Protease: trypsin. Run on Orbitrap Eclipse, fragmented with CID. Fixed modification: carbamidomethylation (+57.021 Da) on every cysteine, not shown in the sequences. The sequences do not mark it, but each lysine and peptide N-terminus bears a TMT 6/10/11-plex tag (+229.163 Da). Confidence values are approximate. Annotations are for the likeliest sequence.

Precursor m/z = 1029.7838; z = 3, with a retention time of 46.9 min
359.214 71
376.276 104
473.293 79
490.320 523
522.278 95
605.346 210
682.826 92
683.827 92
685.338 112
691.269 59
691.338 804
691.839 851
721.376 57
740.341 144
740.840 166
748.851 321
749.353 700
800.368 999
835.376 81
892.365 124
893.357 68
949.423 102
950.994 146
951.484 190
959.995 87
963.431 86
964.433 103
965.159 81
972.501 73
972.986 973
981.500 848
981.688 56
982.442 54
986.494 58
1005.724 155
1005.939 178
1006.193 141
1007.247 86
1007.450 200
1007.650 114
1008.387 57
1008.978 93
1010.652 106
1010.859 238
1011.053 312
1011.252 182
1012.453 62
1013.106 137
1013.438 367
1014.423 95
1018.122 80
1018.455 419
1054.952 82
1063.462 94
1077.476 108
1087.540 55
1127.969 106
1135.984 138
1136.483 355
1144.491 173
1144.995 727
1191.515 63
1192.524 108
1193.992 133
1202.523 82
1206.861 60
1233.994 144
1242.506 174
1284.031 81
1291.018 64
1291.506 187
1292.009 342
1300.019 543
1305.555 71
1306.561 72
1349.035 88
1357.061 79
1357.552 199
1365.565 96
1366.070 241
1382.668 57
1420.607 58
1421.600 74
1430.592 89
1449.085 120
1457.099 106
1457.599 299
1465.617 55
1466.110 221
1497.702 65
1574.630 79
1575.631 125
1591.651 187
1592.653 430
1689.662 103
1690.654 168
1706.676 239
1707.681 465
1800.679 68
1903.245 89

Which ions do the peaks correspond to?
800.368 is b4 | 691.839 is y9++ M+1 | 691.338 is y9++ | 490.320 is y2 | 1707.681 is b12 M+1 | 1136.483 is y17-NH3++ M+1 | 748.851 is y10++ | 1706.676 is b12 | 605.346 is y3 | 1591.651 is b11 | 1005.939 is y15++ | 1144.491 is y17++ | 1690.654 is b12-NH3 M+1 | 740.840 is y10-NH3++ M+1 | 740.341 is y10-NH3++ | 1135.984 is y17-NH3++ | 1575.631 is b11-NH3 M+1 | 685.338 is b3 | 1077.476 is b6 | 376.276 is y1 | 964.433 is b5 M+1 | 1689.662 is b12-NH3 | 522.278 is b2 | 682.826 is y9-NH3++ | 963.431 is b5 | 1574.630 is b11-NH3 | 473.293 is y2-NH3 | 972.501 is y6-H2O | 1306.561 is b8 M+1 | 359.214 is b1 | 1305.555 is b8 | 1191.515 is b7 | 1087.540 is y7-NH3

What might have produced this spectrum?
EYYDYNNNNGDDYNNNRDDNK [99%]

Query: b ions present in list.
b1, b2, b3, b4, b5, b6, b7, b8, b11 and b12.

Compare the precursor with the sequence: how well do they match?
Error +0.5 ppm vs. calculated m/z 1029.7833.

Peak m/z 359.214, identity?
You are looking at b1 at m/z 359.214, which corresponds to the first residue (E), charge 1+.

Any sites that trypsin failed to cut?
1, namely after R17.